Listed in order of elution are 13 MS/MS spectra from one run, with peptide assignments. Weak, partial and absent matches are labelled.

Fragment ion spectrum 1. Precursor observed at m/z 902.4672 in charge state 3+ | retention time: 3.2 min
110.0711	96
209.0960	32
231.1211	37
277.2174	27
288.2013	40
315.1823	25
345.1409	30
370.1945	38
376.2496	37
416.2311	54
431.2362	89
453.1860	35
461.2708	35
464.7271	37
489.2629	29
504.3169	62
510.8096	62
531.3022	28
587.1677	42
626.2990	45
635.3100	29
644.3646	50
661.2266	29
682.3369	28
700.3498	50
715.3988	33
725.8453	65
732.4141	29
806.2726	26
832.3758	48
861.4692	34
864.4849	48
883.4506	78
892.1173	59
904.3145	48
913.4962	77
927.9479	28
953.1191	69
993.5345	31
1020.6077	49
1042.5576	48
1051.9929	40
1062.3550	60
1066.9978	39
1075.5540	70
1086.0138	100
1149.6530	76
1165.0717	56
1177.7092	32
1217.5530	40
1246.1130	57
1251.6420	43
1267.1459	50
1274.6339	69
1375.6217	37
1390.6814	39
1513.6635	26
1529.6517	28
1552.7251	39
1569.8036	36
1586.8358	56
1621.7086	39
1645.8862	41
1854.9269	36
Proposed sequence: (tmtpro)-AAGIDEQENWHEGK(tmtpro)ENIR picked at isotope +1
Confidence in the match: high, 85%
Next best: none of these (very low, 15%)
Chemical formula: C104[13C]14H184N30[15N]4O38; Monoisotopic mass: 2703.3862 Da; Share of listed intensity explained: 23%; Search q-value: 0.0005
Peak identities: imm(H) 110.0711 | y2 288.2013 | b1 376.2496 | int(WHE) 453.1860 | b3 504.3169 | y6++ 510.8096 | b5 732.4141 | b6 861.4692 | y6 1020.6077 | y7 1149.6530 | y17++ 1165.0717 | y10-NH3 1569.8036 | y10 1586.8358

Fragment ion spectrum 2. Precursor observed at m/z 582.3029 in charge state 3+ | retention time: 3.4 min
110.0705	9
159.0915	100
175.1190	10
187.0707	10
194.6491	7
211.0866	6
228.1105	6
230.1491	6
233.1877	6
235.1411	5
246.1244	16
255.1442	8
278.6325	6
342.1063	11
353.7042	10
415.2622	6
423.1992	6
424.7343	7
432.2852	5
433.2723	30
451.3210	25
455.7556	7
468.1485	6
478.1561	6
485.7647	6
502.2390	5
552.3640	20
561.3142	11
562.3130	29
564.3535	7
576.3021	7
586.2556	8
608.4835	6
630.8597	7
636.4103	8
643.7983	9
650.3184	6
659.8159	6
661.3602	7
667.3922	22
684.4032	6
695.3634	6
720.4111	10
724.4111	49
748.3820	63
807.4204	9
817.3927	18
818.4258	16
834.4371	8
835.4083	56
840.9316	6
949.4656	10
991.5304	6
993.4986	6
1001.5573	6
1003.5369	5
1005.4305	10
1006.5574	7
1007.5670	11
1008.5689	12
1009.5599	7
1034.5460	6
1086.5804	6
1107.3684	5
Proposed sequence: (tmtpro)-QEADSWGDTK(tmtpro)
Confidence in the match: very high, 99%
Chemical formula: C63[13C]14H119N15[15N]4O26; Monoisotopic mass: 1743.8925 Da; Share of listed intensity explained: 54%; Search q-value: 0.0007; Specificity: one end was not made by the enzyme
Peak identities: imm(W) 159.0915 | int(AD) 187.0707 | y4-H2O++ 353.7042 | b1 433.2723 | y1 451.3210 | y5++ 455.7556 | y2 552.3640 | b2 562.3130 | prec-H2O+++ 576.3021 | y3 667.3922 | y4 724.4111 | b4 748.3820 | b5-H2O 817.3927 | b5 835.4083

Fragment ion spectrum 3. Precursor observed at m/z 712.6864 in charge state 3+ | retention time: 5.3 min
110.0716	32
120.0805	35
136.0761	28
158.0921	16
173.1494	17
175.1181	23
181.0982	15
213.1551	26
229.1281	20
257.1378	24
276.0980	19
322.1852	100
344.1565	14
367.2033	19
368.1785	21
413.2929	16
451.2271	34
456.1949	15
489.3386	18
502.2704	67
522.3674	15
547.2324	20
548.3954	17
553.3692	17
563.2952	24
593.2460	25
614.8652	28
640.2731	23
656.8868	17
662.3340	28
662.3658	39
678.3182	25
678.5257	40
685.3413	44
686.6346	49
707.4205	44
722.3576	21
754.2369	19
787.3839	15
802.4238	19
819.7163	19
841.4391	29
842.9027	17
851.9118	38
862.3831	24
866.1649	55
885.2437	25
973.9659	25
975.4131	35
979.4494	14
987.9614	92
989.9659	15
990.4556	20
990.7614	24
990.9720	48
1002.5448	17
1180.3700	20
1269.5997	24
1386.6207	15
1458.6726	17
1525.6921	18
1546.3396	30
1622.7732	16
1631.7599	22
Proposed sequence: (tmtpro)-EEVASAVSSSYRN(deam)EFR
Confidence in the match: moderate, 80%
Next best: none of these (very low, 20%)
Peak identities: imm(F) 120.0805 | imm(Y) 136.0761 | y1-NH3 158.0921 | y1 175.1181 | y2 322.1852 | y3 451.2271 | b2 563.2952 | b3 662.3658 | y5 722.3576 | y14++ 787.3839 | b5-H2O 802.4238 | y15-H2O++ 842.9027 | y15++ 851.9118 | y12-NH3 1386.6207

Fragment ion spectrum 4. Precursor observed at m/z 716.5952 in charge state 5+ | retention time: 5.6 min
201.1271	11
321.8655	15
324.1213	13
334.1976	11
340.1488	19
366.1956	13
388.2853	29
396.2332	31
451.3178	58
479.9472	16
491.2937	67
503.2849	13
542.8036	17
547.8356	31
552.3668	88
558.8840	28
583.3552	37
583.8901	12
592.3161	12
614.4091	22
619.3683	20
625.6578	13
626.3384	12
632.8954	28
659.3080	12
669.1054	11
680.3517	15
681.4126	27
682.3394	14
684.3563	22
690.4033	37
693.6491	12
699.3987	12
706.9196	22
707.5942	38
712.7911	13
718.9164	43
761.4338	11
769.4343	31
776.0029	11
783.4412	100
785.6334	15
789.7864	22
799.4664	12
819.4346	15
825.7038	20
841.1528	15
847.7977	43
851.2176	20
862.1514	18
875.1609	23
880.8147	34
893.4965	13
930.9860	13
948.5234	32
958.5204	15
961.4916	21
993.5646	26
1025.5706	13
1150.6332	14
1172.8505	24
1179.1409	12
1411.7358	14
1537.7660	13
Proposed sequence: (tmtpro)-K(tmtpro)EDIAVN(deam)GEVEGK(tmtpro)EEVEQETK(tmtpro) picked at isotope +1
Confidence in the match: moderate, 65%
Next best: none of these (very low, 35%)
Peak identities: y4-H2O++ 396.2332 | y1 451.3178 | b3++ 491.2937 | b4++ 547.8356 | y2 552.3668 | b5++ 583.3552 | int(EGK(tmtpro)) 619.3683 | b6++ 632.8954 | y3 681.4126 | b7++ 690.4033 | prec-H2O^5 712.7911 | b8++ 718.9164 | b9++ 783.4412 | b15+++ 847.7977 | b16+++ 880.8147 | y11-H2O++ 948.5234

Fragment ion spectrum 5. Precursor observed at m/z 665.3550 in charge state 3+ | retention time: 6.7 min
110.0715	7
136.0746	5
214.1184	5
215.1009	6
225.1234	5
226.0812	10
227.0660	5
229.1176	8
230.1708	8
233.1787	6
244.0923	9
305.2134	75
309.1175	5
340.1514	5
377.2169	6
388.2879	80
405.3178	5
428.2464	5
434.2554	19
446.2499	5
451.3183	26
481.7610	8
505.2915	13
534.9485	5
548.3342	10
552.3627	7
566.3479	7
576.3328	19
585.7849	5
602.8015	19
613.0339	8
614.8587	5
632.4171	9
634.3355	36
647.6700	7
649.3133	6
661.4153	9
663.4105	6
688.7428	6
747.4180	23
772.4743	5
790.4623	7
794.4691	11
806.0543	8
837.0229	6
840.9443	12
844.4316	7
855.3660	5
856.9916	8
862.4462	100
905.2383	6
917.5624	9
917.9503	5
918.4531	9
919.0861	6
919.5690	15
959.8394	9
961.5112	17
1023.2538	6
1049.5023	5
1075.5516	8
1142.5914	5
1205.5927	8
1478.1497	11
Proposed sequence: (tmtpro)-EAELDVNEELD(-h2o)K(tmtpro)
Confidence in the match: moderate, 70%
Next best: (tmtpro)-EAELDVNEE(-h2o)LDK(tmtpro) (very low, 15%); none of these (very low, 15%)
Peak identities, taking the likeliest candidate: intact tag 305.2134 | int(ELD(-h2o)) 340.1514 | b1 434.2554 | y1 451.3183 | b2 505.2915 | y2 548.3342 | b3 634.3355 | y3 661.4153 | b4 747.4180 | y4 790.4623 | b5-H2O 844.4316 | b5 862.4462 | b6 961.5112 | b7 1075.5516

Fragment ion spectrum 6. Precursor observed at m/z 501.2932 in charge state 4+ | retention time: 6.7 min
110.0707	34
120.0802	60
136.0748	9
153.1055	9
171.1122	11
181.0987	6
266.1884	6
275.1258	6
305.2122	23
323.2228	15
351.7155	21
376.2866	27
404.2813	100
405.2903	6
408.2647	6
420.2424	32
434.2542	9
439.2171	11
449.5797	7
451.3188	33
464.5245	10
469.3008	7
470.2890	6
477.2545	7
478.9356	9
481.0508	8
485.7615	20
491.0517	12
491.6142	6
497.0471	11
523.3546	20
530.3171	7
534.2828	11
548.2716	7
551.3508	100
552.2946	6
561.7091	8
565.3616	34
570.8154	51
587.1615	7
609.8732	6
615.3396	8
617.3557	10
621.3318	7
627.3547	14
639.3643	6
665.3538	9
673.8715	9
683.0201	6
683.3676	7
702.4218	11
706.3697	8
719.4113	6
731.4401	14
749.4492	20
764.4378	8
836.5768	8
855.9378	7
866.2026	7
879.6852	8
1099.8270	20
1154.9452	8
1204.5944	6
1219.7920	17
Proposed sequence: (tmtpro)-VFPTLGIMHHNK(tmtpro)
Confidence in the match: very high, 99%
Chemical formula: C80[13C]14H150N20[15N]4O21S; Monoisotopic mass: 2001.1479 Da; Share of listed intensity explained: 63%; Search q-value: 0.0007; Specificity: one end was not made by the enzyme
Peak identities: imm(H) 110.0707 | imm(F) 120.0802 | int(LG) 171.1122 | int(HH) 275.1258 | intact tag 305.2122 | y3++ 351.7155 | a1 376.2866 | b1 404.2813 | y4++ 420.2424 | y1 451.3188 | y5-NH3++ 477.2545 | y5++ 485.7615 | a2 523.3546 | b2 551.3508 | y2 565.3616 | y7++ 570.8154 | y8++ 627.3547 | y3 702.4218 | b4-H2O 731.4401 | b4 749.4492

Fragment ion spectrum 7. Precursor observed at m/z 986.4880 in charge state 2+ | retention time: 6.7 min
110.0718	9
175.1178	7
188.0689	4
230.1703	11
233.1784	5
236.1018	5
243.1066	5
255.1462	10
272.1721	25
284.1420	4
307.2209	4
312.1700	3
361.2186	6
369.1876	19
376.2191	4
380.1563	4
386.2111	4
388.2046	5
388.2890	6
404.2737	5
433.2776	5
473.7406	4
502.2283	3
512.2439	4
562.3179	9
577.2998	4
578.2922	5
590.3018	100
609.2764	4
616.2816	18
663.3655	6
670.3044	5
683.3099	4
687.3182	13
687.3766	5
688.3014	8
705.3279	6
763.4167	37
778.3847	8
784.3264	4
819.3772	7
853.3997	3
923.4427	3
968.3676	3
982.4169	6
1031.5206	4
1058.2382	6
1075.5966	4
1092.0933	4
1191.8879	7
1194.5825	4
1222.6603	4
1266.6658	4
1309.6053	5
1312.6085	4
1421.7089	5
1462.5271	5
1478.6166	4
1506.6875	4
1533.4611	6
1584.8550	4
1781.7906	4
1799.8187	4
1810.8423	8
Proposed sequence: (tmtpro)-QETDYVLNN(deam)GFNPR
Confidence in the match: very high, 99%
Chemical formula: C80[13C]7H131N21[15N]2O29; Monoisotopic mass: 1970.9659 Da; Share of listed intensity explained: 47%; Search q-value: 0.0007
Peak identities: y1 175.1178 | y2-NH3 255.1462 | y2 272.1721 | y3-NH3 369.1876 | int(YVL) 376.2191 | y3 386.2111 | b1 433.2776 | b2 562.3179 | y5 590.3018 | b3 663.3655 | y6-NH3 688.3014 | y6 705.3279 | b4 778.3847 | y7 819.3772 | b5-H2O 923.4427 | y9 1031.5206 | y10 1194.5825 | y11 1309.6053 | b10-H2O 1421.7089

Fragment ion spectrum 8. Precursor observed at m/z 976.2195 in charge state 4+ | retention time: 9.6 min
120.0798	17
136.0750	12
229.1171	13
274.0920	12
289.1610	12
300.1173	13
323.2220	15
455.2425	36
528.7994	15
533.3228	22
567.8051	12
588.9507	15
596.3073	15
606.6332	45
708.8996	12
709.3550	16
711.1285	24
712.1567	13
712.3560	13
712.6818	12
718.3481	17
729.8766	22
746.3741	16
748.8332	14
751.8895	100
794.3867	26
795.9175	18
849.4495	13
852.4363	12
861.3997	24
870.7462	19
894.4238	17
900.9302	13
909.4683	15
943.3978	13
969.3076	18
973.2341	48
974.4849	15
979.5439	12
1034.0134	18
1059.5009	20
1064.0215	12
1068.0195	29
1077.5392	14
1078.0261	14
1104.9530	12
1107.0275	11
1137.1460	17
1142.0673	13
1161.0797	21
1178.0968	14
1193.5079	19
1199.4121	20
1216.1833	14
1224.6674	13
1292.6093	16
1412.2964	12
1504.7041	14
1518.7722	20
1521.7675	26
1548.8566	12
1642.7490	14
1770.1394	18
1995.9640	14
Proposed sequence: (tmtpro)-DIASTPHELYRN(deam)DYATMLPDSTEIDQDTINR picked at isotope +2
Confidence in the match: low, 50%
Next best: (tmtpro)-DIASTPHELYRNDYATMLPDSTEIDQDTINR picked at isotope +3 (very low, 5%); none of these (low, 45%)
Peak identities, taking the likeliest candidate: imm(Y) 136.0750 | y2 289.1610 | b2 533.3228 | b13+++ 606.6332 | b16+++ 718.3481 | y6 746.3741 | y7 861.3997 | b13-NH3++ 900.9302 | y8 974.4849 | b16-H2O++ 1068.0195

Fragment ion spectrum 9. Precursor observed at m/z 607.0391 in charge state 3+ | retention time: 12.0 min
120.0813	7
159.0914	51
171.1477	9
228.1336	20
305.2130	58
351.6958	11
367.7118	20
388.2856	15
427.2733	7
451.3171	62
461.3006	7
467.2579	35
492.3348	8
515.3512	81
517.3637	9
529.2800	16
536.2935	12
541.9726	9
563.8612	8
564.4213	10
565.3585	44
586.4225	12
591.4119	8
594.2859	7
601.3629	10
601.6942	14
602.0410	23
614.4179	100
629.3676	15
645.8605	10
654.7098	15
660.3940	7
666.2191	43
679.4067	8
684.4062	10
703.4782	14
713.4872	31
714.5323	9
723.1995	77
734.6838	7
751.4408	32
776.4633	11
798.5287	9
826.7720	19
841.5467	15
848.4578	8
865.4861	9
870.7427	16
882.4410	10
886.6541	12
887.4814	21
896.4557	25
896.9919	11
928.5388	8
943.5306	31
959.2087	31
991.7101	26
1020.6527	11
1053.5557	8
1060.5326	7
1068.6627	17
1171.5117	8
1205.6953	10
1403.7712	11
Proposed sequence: (tmtpro)-PLVVQLNWNK(tmtpro)
Confidence in the match: very high, 99%
Chemical formula: C73[13C]14H141N17[15N]4O20; Monoisotopic mass: 1818.1013 Da; Share of listed intensity explained: 45%; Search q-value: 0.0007
Peak identities: imm(W) 159.0914 | intact tag 305.2130 | y3-NH3++ 367.7118 | y1 451.3171 | b2 515.3512 | y2 565.3585 | a3 586.4225 | prec-NH3+++ 601.3629 | prec-NH3+++ isotope 601.6942 | b3 614.4179 | b4 713.4872 | y3 751.4408 | b5 841.5467 | y4-NH3 848.4578 | y4 865.4861 | b7 1068.6627 | y7 1205.6953

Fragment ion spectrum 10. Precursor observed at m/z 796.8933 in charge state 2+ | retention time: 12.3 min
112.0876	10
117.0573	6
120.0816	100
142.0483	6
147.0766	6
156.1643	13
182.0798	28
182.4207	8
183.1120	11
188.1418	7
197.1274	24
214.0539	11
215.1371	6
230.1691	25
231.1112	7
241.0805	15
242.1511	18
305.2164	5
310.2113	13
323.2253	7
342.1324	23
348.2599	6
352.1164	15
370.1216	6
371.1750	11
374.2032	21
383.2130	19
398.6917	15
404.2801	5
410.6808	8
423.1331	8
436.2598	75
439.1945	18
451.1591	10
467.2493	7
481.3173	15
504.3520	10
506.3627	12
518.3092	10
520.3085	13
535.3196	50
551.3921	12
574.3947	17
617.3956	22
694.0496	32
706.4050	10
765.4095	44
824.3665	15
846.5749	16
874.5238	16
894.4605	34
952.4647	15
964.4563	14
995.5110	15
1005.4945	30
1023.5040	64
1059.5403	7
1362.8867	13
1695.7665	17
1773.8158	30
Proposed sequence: (tmtpro)-MVTEEEIQFY
Confidence in the match: very high, 99%
Chemical formula: C66[13C]7H110N12[15N]2O23S; Monoisotopic mass: 1591.7765 Da; Share of listed intensity explained: 41%; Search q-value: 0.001; Specificity: one end was not made by the enzyme
Peak identities: imm(F) 120.0816 | y1 182.0798 | intact tag 305.2164 | b1 436.2598 | y3-H2O 439.1945 | b2 535.3196 | b4 765.4095 | b5 894.4605 | b6-H2O 1005.4945 | b6 1023.5040

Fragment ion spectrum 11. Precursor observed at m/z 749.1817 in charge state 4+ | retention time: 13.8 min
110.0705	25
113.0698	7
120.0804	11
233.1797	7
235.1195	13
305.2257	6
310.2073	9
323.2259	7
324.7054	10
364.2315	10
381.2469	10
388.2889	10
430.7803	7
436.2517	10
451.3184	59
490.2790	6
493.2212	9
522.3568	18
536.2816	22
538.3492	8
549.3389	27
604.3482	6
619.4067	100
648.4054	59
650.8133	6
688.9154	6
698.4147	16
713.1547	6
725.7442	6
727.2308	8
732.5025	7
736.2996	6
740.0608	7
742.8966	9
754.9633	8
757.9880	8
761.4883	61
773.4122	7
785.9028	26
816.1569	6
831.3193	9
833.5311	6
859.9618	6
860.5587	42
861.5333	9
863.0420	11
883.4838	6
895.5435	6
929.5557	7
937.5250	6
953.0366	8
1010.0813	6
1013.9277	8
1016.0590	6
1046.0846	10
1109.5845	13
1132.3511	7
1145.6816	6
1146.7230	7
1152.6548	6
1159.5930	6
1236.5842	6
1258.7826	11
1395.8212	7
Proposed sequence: (tmtpro)-MLVLVLGDLHIPHRC(cam)N(deam)SLPAK(tmtpro) picked at isotope +1
Confidence in the match: high, 90%
Chemical formula: C122[13C]14H228N32[15N]4O34S2; Monoisotopic mass: 2991.7011 Da; Share of listed intensity explained: 58%
Peak identities: imm(H) 110.0705 | int(PH) 235.1195 | y3++ 310.2073 | int(LHI) 364.2315 | b1 436.2517 | y1 451.3184 | y2 522.3568 | b2 549.3389 | y3 619.4067 | b3 648.4054 | b10++ 698.4147 | y4 732.5025 | y10++ 742.8966 | b11++ 754.9633 | b4 761.4883 | b5 860.5587 | b8 1145.6816 | b9 1258.7826 | b10 1395.8212

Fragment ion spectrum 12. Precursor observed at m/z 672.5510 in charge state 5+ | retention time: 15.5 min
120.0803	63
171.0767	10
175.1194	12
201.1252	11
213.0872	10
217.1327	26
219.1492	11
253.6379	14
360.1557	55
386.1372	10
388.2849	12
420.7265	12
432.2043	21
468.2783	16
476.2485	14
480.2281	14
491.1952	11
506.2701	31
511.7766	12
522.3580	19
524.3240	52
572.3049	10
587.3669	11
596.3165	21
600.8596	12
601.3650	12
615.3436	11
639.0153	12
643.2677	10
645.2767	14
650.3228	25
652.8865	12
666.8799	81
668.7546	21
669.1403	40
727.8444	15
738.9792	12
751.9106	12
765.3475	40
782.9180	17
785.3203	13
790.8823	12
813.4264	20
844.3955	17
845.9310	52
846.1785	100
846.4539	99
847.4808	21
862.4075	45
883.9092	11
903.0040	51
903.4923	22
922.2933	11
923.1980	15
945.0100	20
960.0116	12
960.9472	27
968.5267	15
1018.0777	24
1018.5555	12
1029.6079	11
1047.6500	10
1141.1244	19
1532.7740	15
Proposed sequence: (tmtpro)-YFK(tmtpro)PGMPFDLMVFVTNPDGSPAYR picked at isotope +1
Confidence in the match: very high, 99%
Chemical formula: C145[13C]14H235N31[15N]4O40S2; Monoisotopic mass: 3356.7223 Da; Share of listed intensity explained: 49%; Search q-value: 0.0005
Peak identities: imm(F) 120.0803 | y1 175.1194 | int(PD) 213.0872 | y4++ 253.6379 | int(PFD) 360.1557 | b1 468.2783 | int(MPFD) 491.1952 | y4 506.2701 | b3++ 524.3240 | b5++ 601.3650 | b2 615.3436 | y6 650.3228 | b6++ 666.8799 | prec-H2O^5 668.7546 | y7 765.3475 | y8-H2O 844.3955 | b9++ 846.4539 | y8 862.4075 | b10++ 903.0040 | b11-NH3++ 960.0116 | b11++ 968.5267 | b3 1047.6500 | b14++ 1141.1244

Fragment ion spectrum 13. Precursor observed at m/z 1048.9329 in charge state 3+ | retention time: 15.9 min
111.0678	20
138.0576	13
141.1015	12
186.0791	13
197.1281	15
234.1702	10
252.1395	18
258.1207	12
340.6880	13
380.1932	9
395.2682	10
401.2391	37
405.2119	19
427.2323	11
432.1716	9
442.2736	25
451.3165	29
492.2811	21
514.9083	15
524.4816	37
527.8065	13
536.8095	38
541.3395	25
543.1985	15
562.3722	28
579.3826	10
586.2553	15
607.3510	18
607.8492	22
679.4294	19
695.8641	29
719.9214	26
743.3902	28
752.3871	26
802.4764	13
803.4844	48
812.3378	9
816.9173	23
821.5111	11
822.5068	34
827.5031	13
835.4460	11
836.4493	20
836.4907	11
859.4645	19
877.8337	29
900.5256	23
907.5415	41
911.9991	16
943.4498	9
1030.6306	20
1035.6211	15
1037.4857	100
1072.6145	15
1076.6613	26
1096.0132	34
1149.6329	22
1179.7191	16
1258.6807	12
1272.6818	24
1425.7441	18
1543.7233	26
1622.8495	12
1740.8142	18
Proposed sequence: (tmtpro)-HVVYPTAWMNQLPLLAAIEIQK(tmtpro) picked at isotope +1
Confidence in the match: high, 90%
Chemical formula: C135[13C]14H237N31[15N]4O36S; Monoisotopic mass: 3142.7862 Da; Share of listed intensity explained: 27%; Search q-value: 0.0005
Peak identities: int(PLLA) 395.2682 | int(WMN) 432.1716 | b1 442.2736 | y1 451.3165 | b6-H2O++ 492.2811 | b7-H2O++ 527.8065 | b7++ 536.8095 | b2 541.3395 | y2 579.3826 | b10-H2O++ 743.3902 | b10++ 752.3871 | b4 803.4844 | y4 821.5111 | b5 900.5256 | b7 1072.6145 | y7 1076.6613 | b8 1258.6807

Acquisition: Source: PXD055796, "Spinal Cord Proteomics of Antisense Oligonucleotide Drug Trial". Source species: Homo sapiens. The digestion used trypsin. Measured on Orbitrap Astral (HCD).